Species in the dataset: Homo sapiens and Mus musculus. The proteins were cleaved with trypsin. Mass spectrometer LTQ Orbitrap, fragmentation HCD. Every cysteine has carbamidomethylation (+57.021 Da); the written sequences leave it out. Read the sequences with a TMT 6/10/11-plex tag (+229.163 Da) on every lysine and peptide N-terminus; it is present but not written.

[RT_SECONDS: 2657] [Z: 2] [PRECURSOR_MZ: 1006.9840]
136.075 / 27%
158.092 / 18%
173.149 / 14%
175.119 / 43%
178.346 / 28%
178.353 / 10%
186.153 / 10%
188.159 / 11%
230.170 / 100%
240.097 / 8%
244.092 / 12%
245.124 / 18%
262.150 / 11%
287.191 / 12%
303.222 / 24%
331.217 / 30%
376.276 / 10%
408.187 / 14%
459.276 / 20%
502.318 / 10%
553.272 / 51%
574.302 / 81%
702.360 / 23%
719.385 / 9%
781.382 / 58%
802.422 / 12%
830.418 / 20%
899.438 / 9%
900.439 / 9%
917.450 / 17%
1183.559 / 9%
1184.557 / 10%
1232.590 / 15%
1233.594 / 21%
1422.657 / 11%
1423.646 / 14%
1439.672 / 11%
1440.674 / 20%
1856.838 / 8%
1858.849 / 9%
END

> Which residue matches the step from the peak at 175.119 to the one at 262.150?
The distance between the peaks is 87.031, which fits the residue mass of serine (S), 87.032.

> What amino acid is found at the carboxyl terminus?
Arginine, R.

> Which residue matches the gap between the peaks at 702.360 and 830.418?
The distance between the peaks is 128.058, which fits the residue mass of glutamine (Q), 128.059.

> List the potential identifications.
- TQDQQSLSDVEGAYSR | 0.99

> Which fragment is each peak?
136.08 -> immonium Y; 158.09 -> y_1-NH3+; 175.12 -> y_1+; 230.17 -> intact tag; 244.09 -> int. QD; 245.12 -> y_2-NH3+; 262.15 -> y_2+; 303.22 -> a_1+; 331.22 -> b_1+; 408.19 -> y_3-NH3+; 459.28 -> b_2+; 553.27 -> y_5+; 574.30 -> b_3+; 702.36 -> b_4+; 781.38 -> y_7+; 802.42 -> a_5+; 830.42 -> b_5+; 899.44 -> b_6-H2O+; 900.44 -> b_6-H2O+ isotope; 917.45 -> b_6+; 1183.56 -> y_11+; 1184.56 -> y_11+ isotope; 1232.59 -> b_9+; 1233.59 -> b_9+ isotope; 1422.66 -> y_13-NH3+; 1439.67 -> y_13+